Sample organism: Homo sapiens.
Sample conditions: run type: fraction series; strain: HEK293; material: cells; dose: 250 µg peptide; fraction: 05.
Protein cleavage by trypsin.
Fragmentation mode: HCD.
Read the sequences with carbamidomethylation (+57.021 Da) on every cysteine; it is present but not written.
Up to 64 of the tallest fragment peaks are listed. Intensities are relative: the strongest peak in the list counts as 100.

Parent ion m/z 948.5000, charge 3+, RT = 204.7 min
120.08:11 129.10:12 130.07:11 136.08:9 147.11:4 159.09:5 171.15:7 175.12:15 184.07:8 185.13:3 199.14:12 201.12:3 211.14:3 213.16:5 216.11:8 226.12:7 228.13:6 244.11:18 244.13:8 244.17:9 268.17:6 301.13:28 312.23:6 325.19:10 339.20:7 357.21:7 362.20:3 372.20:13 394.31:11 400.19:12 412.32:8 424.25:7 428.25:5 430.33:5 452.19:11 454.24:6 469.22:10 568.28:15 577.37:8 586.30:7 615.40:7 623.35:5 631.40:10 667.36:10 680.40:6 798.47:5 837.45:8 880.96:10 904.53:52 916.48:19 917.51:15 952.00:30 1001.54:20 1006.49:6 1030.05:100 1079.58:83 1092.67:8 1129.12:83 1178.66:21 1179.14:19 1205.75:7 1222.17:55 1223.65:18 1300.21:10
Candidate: GWGVSVVVGVAASGEEIATRPFQLVTGR isolated at M+1
Confidence: 90%
Mods: none | Elemental formula: C127H204N36O38 | Calculated mass: 2841.5137 Da | Matched intensity: 69% | Protein match: Alcohol dehydrogenase class-3 (ADH5, P11766) | Protein positions: 285-312 | Measured neutral mass: 2842.478 Da (M+1 peak)
What each peak is: 175.12 y1+, 917.51 y8+, 623.35 y11++, 837.45 y15++, 880.96 y16++, 916.48 y17++, 952.00 y18++, 1001.54 y19++, 1030.05 y20++, 1079.58 y21++, 1129.12 y22++, 1178.66 y23++, 1222.17 y24++, 1300.21 y26++, 244.11 b2+, 301.13 b3+, 400.19 b4+, 586.30 b6+, 469.22 b5-H2O+, 568.28 b6-H2O+, 667.36 b7-H2O+, 216.11 a2+, 372.20 a4+, 171.15 int VV-CO, 185.13 int IA, 199.14 int VV, 201.12 int VT, 213.16 int LV, 226.12 int GVS-H2O, 228.13 int GVA, 244.13 int GVS, 120.08 immonium F, 159.09 immonium W